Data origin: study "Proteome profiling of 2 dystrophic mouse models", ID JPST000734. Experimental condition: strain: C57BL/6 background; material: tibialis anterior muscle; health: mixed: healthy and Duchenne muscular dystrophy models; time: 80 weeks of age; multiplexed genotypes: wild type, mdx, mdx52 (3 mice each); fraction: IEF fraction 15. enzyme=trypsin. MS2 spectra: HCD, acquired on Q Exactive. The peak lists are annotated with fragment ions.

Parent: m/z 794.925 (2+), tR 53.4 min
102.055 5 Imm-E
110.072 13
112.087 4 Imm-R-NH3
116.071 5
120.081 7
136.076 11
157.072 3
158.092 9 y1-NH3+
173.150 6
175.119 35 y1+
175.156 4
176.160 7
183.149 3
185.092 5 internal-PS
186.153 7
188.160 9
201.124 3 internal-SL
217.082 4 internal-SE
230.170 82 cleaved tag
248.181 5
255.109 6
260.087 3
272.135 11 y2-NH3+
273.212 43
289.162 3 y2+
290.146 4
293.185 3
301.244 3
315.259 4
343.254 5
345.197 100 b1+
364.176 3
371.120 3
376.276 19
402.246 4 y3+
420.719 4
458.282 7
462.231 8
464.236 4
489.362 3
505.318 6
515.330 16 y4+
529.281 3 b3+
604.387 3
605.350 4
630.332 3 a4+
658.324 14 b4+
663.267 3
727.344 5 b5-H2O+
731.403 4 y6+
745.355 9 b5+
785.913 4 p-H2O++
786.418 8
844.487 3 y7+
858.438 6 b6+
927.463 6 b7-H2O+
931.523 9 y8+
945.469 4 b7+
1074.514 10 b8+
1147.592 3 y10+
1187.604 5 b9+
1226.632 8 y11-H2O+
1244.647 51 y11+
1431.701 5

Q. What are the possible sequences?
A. [+229.1629]-DPSESLSELLNR, probability 99%

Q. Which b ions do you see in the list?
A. b1, b3, b4, b5, b6, b7, b8 and b9.

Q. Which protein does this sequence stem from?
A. Isoform 2 of Death-associated protein kinase 2 (Dapk2, Q8VDF3-2), residues 466 to 477 (shared; other genes: 1).

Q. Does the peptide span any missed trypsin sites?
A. None present.

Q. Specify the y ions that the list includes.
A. y1, y2, y3, y4, y6, y7, y8, y10 and y11.